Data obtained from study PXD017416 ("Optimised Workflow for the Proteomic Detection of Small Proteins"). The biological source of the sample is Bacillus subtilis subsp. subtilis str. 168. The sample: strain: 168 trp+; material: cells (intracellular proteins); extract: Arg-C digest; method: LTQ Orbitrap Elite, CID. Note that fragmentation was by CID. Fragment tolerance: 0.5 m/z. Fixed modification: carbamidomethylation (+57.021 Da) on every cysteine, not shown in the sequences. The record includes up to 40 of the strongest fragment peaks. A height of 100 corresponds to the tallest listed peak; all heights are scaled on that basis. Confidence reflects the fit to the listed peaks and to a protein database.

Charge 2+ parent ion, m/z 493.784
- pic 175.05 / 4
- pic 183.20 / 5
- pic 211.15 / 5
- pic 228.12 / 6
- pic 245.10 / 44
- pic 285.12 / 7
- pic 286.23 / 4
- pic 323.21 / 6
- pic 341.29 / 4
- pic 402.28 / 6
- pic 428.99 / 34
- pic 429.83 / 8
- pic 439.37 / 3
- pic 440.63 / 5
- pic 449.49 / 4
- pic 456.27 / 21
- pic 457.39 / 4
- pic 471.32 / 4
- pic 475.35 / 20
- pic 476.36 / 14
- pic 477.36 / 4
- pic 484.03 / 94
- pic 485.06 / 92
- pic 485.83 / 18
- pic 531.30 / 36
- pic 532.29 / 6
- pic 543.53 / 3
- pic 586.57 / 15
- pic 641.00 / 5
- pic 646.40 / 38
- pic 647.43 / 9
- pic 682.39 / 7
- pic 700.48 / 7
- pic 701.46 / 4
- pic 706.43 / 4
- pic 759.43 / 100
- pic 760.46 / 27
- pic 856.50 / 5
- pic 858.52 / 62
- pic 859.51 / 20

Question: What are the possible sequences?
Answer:
#1 KVIDENIR (confidence 99%)

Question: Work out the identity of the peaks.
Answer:
- 175.05: y1
- 211.15: b2-NH3
- 228.12: b2
- 323.21: b3-H2O
- 341.29: b3
- 402.28: y3
- 439.37: b4-NH3
- 456.27: b4
- 457.39: b4 isotope
- 531.30: y4
- 532.29: y4 isotope
- 646.40: y5
- 647.43: y5 isotope
- 682.39: b6-NH3
- 759.43: y6
- 760.46: y6 isotope
- 858.52: y7
- 859.51: y7 isotope

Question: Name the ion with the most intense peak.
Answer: At m/z 759.43: y6, corresponding to the last 6 residues (IDENIR), charge 1+.

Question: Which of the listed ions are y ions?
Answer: y1, y3, y4, y5, y6 and y7.

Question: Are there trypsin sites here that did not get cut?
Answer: missed=1; after K1.